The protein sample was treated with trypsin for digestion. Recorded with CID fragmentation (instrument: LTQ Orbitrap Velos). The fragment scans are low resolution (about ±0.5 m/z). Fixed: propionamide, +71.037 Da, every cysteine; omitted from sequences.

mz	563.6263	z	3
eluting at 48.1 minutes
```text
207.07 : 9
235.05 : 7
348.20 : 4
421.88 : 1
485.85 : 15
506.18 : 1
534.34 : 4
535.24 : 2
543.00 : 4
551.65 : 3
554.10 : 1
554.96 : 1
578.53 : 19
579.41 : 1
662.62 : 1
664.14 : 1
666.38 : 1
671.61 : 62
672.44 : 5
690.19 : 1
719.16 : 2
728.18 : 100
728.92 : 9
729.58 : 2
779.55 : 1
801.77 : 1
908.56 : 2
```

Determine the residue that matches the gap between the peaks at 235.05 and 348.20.
Delta = 113.15; match: leucine or isoleucine (L/I) (residue mass 113.08).

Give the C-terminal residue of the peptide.
Lysine (K).

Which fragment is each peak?
543.00 y9^2; 578.53 y10^2; 671.61 y11^2; 728.18 y12^2; 235.05 b2; 348.20 b3; 534.34 b4; 207.07 a2; 535.24 b4 13C

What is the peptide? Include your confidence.
SFLWALETEKEHAK
Conf.: 99%

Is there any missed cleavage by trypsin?
It contains 1, located after K10.

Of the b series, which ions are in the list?
b2, b3 and b4.

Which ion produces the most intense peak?
The peak at m/z 728.18 is assigned to y12^2, which represents the last 12 residues (LWALETEKEHAK), charge 2+.

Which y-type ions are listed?
y9, y10, y11 and y12.